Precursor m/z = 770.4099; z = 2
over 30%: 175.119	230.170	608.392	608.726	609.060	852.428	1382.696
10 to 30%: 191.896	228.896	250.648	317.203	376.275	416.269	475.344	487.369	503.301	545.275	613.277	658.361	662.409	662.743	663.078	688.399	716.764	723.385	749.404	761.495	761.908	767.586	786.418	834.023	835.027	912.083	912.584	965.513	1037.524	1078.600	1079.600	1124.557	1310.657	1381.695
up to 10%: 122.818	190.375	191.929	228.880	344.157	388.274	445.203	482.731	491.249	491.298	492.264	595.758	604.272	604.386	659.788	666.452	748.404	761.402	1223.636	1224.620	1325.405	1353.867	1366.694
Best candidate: [TMT6plex]-SVSGYEIITGER [fairly confident]
Error: -5.9 ppm
Intensity explained: 26%
Backbone bonds with an ion: 8 of 11
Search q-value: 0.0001
Neutral mass: 1538.805 Da
Order taken from the database: G4-Y5, T9-E11
Assigned peaks:
175.119,y1
230.170,tag ion
317.203,b1
344.157,y3-NH3
388.274,a2
416.269,b2
445.203,y4-NH3
503.301,b3
688.399,y6
723.385,b5
761.402,prec-H2O²⁺
761.908,prec-NH3²⁺
852.428,b6
965.513,b7
1037.524,y9
1078.600,b8
1124.557,y10
1223.636,y11

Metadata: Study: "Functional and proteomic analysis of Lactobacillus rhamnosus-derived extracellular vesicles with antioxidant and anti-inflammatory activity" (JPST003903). The specimen is from Lacticaseibacillus rhamnosus. Digestion of the proteins employed trypsin. Note that fragmentation was by HCD.